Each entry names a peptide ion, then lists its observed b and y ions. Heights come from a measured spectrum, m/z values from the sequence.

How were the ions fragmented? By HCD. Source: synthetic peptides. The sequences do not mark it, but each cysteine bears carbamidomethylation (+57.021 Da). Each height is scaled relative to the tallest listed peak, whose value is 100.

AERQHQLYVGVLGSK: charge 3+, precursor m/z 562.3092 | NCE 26
m=147.113 i=6 [y1]
m=291.166 i=12 [y3]
m=311.656 i=12 [b5^2]
m=375.686 i=100 [b6^2]
m=404.250 i=12 [y4]
m=432.228 i=76 [b7^2]
m=513.759 i=47 [b8^2]
m=532.311 i=6 [y10^2]
m=560.340 i=41 [y6]
m=563.294 i=18 [b9^2]
m=591.804 i=18 [b10^2]
m=622.306 i=35 [b5]
m=641.339 i=12 [b11^2]
m=659.409 i=35 [y7]
m=750.364 i=12 [b6]
m=822.472 i=53 [y8]
m=935.556 i=35 [y9]

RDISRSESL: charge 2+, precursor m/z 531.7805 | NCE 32
m=132.102 i=27 [y1]
m=219.134 i=59 [y2]
m=272.135 i=59 [b2]
m=314.680 i=50 [b5^2]
m=358.196 i=18 [b6^2]
m=385.219 i=14 [b3]
m=422.717 i=100 [b7^2]
m=435.209 i=5 [y4]
m=466.233 i=55 [b8^2]
m=472.251 i=18 [b4]
m=591.310 i=9 [y5]
m=678.342 i=36 [y6]
m=791.426 i=86 [y7]
m=906.453 i=59 [y8]

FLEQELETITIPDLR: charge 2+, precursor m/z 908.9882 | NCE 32
m=175.119 i=9 [y1]
m=261.160 i=23 [b2]
m=288.203 i=100 [y2]
m=390.202 i=13 [b3]
m=403.230 i=2 [y3]
m=500.283 i=80 [y4]
m=518.261 i=7 [b4]
m=613.367 i=14 [y5]
m=647.304 i=12 [b5]
m=714.414 i=47 [y6]
m=760.388 i=7 [b6]
m=827.499 i=22 [y7]
m=889.430 i=5 [b7]
m=928.546 i=42 [y8]
m=990.478 i=3 [b8]
m=1057.589 i=36 [y9]
m=1170.673 i=29 [y10]
m=1299.715 i=17 [y11]
m=1427.774 i=7 [y12]
m=1556.817 i=5 [y13]

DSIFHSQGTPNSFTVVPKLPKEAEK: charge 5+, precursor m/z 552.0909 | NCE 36
m=147.113 i=32 [y1]
m=203.066 i=27 [b2]
m=276.155 i=5 [y2]
m=316.150 i=6 [b3]
m=347.193 i=9 [y3]
m=351.195 i=6 [y6^2]
m=407.737 i=4 [y7^2]
m=408.188 i=1 [b7^2]
m=446.938 i=2 [y12^3]
m=463.219 i=1 [b4]
m=471.785 i=5 [y8^2]
m=476.235 i=5 [y4]
m=487.222 i=4 [b9^2]
m=520.311 i=100 [y9^2]
m=535.749 i=2 [b10^2]
m=569.845 i=28 [y10^2]
m=595.337 i=12 [y16^3]
m=619.379 i=9 [y11^2]
m=636.286 i=4 [b12^2]
m=669.903 i=24 [y12^2]
m=701.383 i=35 [y6]
m=743.437 i=7 [y13^2]
m=786.953 i=7 [y14^2]
m=814.467 i=12 [y7]
m=843.975 i=5 [y15^2]
m=872.390 i=4 [b8]
m=892.501 i=3 [y16^2]
m=942.562 i=4 [y8]
m=973.437 i=8 [b9]
m=1039.615 i=28 [y9]
m=1138.683 i=3 [y10]

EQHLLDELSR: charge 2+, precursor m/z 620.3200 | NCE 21
m=175.119 i=4 [y1]
m=258.108 i=13 [b2]
m=262.151 i=4 [y2]
m=375.235 i=5 [y3]
m=395.167 i=23 [b3]
m=491.769 i=100 [y8^2]
m=504.278 i=19 [y4]
m=508.251 i=18 [b4]
m=555.799 i=20 [y9^2]
m=619.305 i=27 [y5]
m=621.336 i=12 [b5]
m=732.389 i=44 [y6]
m=736.362 i=9 [b6]
m=845.473 i=29 [y7]
m=865.405 i=3 [b7]
m=978.489 i=3 [b8]
m=982.532 i=27 [y8]
m=1065.521 i=2 [b9]

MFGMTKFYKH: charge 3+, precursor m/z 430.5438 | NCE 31
m=156.077 i=100 [y1]
m=279.116 i=4 [b2]
m=284.172 i=7 [y2]
m=297.655 i=3 [y4^2]
m=336.138 i=5 [b3]
m=361.703 i=2 [y5^2]
m=412.227 i=9 [y6^2]
m=447.235 i=6 [y3]
m=477.747 i=5 [y7^2]
m=506.258 i=27 [y8^2]
m=579.792 i=23 [y9^2]
m=594.303 i=12 [y4]
m=722.398 i=6 [y5]
m=823.446 i=8 [y6]
m=954.487 i=1 [y7]
m=1011.508 i=1 [y8]

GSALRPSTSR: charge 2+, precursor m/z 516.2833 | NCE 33
m=145.061 i=7 [b2]
m=175.119 i=42 [y1]
m=216.098 i=10 [b3]
m=262.151 i=5 [y2]
m=274.145 i=4 [y5^2]
m=329.182 i=5 [b4]
m=408.738 i=4 [y7^2]
m=444.257 i=5 [y8^2]
m=450.231 i=8 [y4]
m=485.283 i=32 [b5]
m=547.283 i=100 [y5]
m=669.368 i=5 [b7]
m=770.416 i=10 [b8]
m=857.448 i=21 [b9]

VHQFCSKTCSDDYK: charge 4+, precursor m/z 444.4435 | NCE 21
m=147.113 i=6 [y1]
m=237.135 i=14 [b2]
m=256.634 i=3 [b4^2]
m=270.619 i=1 [y4^2]
m=310.176 i=48 [y2]
m=314.135 i=5 [y5^2]
m=336.650 i=10 [b5^2]
m=365.193 i=25 [b3]
m=368.494 i=2 [y9^3]
m=421.838 i=4 [y10^3]
m=425.203 i=25 [y3]
m=470.860 i=3 [y11^3]
m=489.199 i=1 [b12^3]
m=494.737 i=6 [b8^2]
m=508.721 i=6 [y8^2]
m=512.262 i=27 [b4]
m=540.230 i=31 [y4]
m=552.237 i=100 [y9^2]
m=559.233 i=14 [y13^3]
m=574.752 i=19 [b9^2]
m=618.268 i=7 [b10^2]
m=627.262 i=13 [y5]
m=632.253 i=40 [y10^2]
m=672.292 i=2 [b5]
m=675.782 i=7 [b11^2]
m=787.293 i=1 [y6]
m=888.340 i=8 [y7]

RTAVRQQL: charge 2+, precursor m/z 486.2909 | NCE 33
m=132.102 i=20 [y1]
m=260.160 i=12 [y2]
m=292.685 i=38 [b5^2]
m=329.193 i=30 [b3]
m=356.714 i=28 [b6^2]
m=420.744 i=38 [b7^2]
m=428.262 i=72 [b4]
m=584.363 i=23 [b5]
m=643.389 i=16 [y5]
m=714.426 i=43 [y6]
m=815.473 i=100 [y7]

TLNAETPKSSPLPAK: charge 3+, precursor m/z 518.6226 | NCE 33
m=147.113 i=18 [y1]
m=215.139 i=31 [b2]
m=218.150 i=9 [y2]
m=315.203 i=65 [y3]
m=329.182 i=3 [b3]
m=400.219 i=3 [b4]
m=414.253 i=1 [y8^2]
m=428.287 i=1 [y4]
m=462.779 i=12 [y9^2]
m=513.303 i=13 [y10^2]
m=525.340 i=6 [y5]
m=577.824 i=7 [y11^2]
m=612.372 i=3 [y6]
m=613.343 i=23 [y12^2]
m=670.364 i=100 [y13^2]
m=699.404 i=9 [y7]
m=726.906 i=11 [y14^2]
m=827.499 i=2 [y8]
m=924.551 i=29 [y9]
m=1154.642 i=5 [y11]

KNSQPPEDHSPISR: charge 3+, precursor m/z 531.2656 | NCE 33
m=175.119 i=6 [y1]
m=236.648 i=3 [y4^2]
m=243.145 i=5 [b2]
m=262.151 i=3 [y2]
m=280.164 i=1 [y5^2]
m=330.177 i=2 [b3]
m=348.693 i=10 [y6^2]
m=375.235 i=2 [y3]
m=406.206 i=7 [y7^2]
m=458.236 i=7 [b4]
m=472.288 i=48 [y4]
m=517.239 i=10 [b9^2]
m=519.254 i=22 [y9^2]
m=555.289 i=3 [b5]
m=559.320 i=26 [y5]
m=560.755 i=9 [b10^2]
m=567.781 i=100 [y10^2]
m=675.326 i=5 [y12^2]
m=696.379 i=9 [y6]
m=732.347 i=6 [y13^2]
m=781.384 i=2 [b7]
m=811.406 i=3 [y7]
m=896.411 i=7 [b8]
m=940.448 i=2 [y8]
m=1037.501 i=6 [y9]
m=1134.554 i=9 [y10]